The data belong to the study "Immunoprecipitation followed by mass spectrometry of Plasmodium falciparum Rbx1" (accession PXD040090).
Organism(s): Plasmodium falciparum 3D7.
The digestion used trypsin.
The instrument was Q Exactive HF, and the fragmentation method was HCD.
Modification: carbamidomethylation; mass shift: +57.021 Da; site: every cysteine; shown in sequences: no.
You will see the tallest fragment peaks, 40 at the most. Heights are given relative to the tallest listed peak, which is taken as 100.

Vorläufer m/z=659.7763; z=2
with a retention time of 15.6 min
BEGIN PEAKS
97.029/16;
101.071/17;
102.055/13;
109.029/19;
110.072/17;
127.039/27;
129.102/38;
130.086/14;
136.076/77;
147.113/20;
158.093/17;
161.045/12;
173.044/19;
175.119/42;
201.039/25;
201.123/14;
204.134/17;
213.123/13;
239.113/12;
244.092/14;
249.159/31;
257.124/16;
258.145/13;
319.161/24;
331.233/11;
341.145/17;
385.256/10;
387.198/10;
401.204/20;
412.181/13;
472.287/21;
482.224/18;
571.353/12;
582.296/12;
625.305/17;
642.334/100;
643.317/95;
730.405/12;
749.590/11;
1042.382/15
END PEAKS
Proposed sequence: IYDDDSQYN[+0.9840]GK
Conf.: strong
Mods: deamidation on N9
Chemical formula: C56H79N13O24
Theoretical neutral mass: 1317.5361 Da
Precursor error: +1.5 ppm
Matched intensity: 28%
Protein: Mini-chromosome maintenance complex-binding protein, putative (PF3D7_1412100, Q8ILX3)
Location: 457-467
Neutral mass: 1317.538 Da
Order taken from the database: I1-Q7
Annotated peaks: Y immonium = 136.08, y(1)-H2O = 129.10, a(2) = 249.16, y(3) = 319.16, y(1) = 147.11, y(4) = 482.22, y(2) = 204.13, Q immonium = 101.07, y(1)-NH3 = 130.09